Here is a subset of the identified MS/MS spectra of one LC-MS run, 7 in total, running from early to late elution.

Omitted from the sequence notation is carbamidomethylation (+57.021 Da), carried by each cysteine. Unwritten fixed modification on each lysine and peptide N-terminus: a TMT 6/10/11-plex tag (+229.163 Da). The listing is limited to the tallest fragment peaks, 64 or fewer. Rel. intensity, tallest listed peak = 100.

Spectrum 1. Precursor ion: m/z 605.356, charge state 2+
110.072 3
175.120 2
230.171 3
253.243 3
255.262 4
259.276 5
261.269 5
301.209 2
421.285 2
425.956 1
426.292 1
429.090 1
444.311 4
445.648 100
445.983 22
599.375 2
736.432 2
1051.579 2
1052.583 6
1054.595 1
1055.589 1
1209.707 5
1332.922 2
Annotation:
y1 +R: 175.120
b1 +A: 301.209
b4 +LQG: 599.375
b5 +H: 736.432
parent: 1209.707
imm(H): 110.072
tag ion: 230.171
Candidate: ALQGHIWR (fairly confident)

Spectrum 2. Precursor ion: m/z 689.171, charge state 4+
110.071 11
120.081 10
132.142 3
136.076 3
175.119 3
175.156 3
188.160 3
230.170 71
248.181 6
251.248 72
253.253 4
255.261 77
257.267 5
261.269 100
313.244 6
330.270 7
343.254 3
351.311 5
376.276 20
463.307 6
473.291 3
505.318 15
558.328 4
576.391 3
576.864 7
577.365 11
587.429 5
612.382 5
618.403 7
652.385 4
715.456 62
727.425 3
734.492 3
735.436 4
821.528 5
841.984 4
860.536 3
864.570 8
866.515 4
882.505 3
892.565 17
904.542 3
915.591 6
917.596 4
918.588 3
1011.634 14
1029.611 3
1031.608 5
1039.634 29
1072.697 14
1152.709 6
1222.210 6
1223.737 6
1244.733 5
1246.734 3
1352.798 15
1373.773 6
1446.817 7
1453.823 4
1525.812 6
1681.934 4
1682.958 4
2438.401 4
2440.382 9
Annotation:
y1 +K: 376.276
y2 +E: 505.318
y3 +I: 618.403
y4 +P: 715.456
b1 +K: 587.429
b2 +F: 734.492
b3 +S: 821.528
b4 +A: 892.565
b5 +F: 1039.634
b6 +L: 1152.709
b6++: 576.864
b7++ +A: 612.382
b8 +E: 1352.798
b9++ +T: 727.425
a4: 864.570
a5: 1011.634
imm(F): 120.081
tag ion: 230.170
Candidate: KFSAFLAETLDKPIEK (confident)

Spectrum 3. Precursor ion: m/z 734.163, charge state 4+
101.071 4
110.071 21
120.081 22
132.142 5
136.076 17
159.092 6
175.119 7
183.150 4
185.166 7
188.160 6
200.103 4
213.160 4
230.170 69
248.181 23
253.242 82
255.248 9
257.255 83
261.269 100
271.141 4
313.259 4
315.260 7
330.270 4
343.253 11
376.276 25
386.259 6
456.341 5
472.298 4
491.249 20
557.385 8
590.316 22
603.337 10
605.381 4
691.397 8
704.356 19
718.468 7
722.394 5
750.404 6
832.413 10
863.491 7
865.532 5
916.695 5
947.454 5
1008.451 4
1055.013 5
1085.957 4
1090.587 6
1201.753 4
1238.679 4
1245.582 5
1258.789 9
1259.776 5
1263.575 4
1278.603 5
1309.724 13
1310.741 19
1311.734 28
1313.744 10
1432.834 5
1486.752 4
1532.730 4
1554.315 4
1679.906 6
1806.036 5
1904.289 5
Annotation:
y1 +K: 376.276
y3 +WE: 691.397
y6 +PLK: 1258.789
b2 +CT: 491.249
b3 +V: 590.316
b4 +N: 704.356
b5 +Q: 832.413
b9: 1278.603
b11-H2O: 1486.752
imm(Q): 101.071
imm(F): 120.081
imm(W): 159.092
tag ion: 230.170
Candidate: CTVNQNANFLIGNPLKWEK (fairly confident)

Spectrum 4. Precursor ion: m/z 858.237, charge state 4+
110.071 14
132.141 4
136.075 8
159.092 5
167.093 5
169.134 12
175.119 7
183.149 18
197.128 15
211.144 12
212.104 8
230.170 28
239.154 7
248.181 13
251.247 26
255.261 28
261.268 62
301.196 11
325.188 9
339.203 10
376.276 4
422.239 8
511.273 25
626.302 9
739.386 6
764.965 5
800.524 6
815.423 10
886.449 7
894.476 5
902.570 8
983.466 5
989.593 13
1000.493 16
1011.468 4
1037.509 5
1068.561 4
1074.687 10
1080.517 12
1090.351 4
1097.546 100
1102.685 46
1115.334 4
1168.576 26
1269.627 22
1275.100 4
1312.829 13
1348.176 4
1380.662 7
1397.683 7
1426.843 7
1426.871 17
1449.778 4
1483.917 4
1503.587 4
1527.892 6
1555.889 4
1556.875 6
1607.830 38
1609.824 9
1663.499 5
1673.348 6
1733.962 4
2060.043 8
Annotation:
y1 +R: 175.119
y4 +AHQ: 511.273
y5 +D: 626.302
y6 +L: 739.386
y7 +F: 886.449
y8 +N: 1000.493
y9 +P: 1097.546
y10 +A: 1168.576
y11 +T: 1269.627
y12 +Q: 1397.683
y14 +PL: 1607.830
b4: 902.570
b5 +S: 989.593
b6 +I: 1102.685
b8 +PL: 1312.829
b9 +N: 1426.871
b10 +T: 1527.892
y8-NH3: 983.466
y9-NH3: 1080.517
y12-NH3: 1380.662
y16-H2O++: 894.476
b25-NH3++: 1555.889
a6: 1074.687
internal-PV-CO: 169.134
internal-IP-CO: 183.149
internal-PV: 197.128
internal-IP: 211.144
internal-PN: 212.104
internal-PLN: 325.188
internal-PLQ: 339.203
imm(H): 110.071
tag ion: 230.170
Candidate: SLKDSIPLNTPVVPLQTAPNFLDAHQR (confident)

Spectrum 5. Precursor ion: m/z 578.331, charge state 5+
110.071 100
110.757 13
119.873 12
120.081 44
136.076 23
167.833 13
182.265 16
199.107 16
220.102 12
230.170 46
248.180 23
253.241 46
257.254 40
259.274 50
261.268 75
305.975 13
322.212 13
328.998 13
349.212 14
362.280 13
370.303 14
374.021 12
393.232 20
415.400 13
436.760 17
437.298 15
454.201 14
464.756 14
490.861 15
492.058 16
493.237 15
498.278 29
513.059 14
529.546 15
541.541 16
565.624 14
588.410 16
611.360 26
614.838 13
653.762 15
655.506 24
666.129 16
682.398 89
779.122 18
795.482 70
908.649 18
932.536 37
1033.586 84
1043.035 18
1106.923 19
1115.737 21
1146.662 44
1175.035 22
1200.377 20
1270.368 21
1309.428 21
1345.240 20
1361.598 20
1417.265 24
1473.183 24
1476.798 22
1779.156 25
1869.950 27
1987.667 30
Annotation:
y4: 498.278
y5 +L: 611.360
y6 +A: 682.398
y7 +L: 795.482
y8 +H: 932.536
y9 +T: 1033.586
y10 +L: 1146.662
b1 +Y: 393.232
imm(H): 110.071
imm(F): 120.081
imm(Y): 136.076
tag ion: 230.170
Candidate: YYKDLINPEFLTHLALVHSR (fairly confident)

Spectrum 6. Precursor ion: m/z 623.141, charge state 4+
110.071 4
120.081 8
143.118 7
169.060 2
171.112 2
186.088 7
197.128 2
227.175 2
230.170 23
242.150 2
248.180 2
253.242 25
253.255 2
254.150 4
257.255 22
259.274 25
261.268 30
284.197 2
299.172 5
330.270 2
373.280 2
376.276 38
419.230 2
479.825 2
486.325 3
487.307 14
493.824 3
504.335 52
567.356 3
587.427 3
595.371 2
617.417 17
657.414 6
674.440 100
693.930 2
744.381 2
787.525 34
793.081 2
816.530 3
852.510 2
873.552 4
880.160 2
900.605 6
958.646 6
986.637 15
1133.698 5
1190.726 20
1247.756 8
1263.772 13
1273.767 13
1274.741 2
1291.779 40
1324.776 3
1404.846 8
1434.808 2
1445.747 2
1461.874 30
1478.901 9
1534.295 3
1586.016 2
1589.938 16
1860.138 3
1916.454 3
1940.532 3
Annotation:
y1 +K: 376.276
y2 +Q: 504.335
y3 +L: 617.417
y4 +G: 674.440
y5 +L: 787.525
y6 +L: 900.605
b1 +K: 587.427
b3 +TQ: 816.530
b4 +G: 873.552
b5 +I: 986.637
b5++: 493.824
b6 +F: 1133.698
b6++: 567.356
b7 +G: 1190.726
b8 +T: 1291.779
b9 +I: 1404.846
b10 +G: 1461.874
b11 +Q: 1589.938
y2-H2O: 486.325
y2-NH3: 487.307
y4-NH3: 657.414
b8-H2O: 1273.767
b8-NH3: 1274.741
b9-H2O++: 693.930
a5: 958.646
a8: 1263.772
internal-GI-CO: 143.118
internal-GI: 171.112
internal-QG: 186.088
internal-LL: 227.175
internal-QL: 242.150
internal-LLG: 284.197
internal-QGI: 299.172
internal-IFGT: 419.230
imm(F): 120.081
tag ion: 230.170
Candidate: KTQGIFGTIGQLLGLQK (confident)

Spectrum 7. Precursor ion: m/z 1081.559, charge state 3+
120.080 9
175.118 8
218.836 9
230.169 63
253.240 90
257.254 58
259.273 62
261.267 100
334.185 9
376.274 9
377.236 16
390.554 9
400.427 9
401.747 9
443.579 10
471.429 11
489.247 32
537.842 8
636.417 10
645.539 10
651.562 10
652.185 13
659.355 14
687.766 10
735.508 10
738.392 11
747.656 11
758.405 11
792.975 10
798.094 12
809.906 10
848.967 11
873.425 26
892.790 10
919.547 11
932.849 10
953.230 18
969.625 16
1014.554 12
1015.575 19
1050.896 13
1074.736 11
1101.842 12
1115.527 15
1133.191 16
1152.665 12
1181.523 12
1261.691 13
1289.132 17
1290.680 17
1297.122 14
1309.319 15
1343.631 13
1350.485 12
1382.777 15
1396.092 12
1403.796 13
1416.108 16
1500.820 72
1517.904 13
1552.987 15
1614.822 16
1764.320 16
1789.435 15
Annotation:
y1 +R: 175.118
y10: 1290.680
y11 +I: 1403.796
y12 +P: 1500.820
b1 +F: 377.236
b4 +FFS: 758.405
b5 +D: 873.425
b7 +QN: 1115.527
b9 +ID: 1343.631
imm(F): 120.080
tag ion: 230.169
Candidate: FFFSDQNIDQRDPIQLNLLFVQCR (fairly confident)

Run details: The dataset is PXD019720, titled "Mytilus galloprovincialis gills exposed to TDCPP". Biological source: Mytilus galloprovincialis. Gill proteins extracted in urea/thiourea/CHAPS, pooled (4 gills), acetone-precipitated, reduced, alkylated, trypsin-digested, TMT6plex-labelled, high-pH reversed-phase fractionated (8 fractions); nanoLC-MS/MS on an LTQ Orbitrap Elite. Recorded for this sample: run type: fraction series; material: gills; mixed conditions: control, solvent control (acetone) and TDCPP 10 µg/L at 7 and 28 days; extract: high pH reversed-phase peptide fraction; fraction: fraction 8. The proteins underwent trypsin digestion. Measurements were performed with LTQ Orbitrap Elite as the instrument.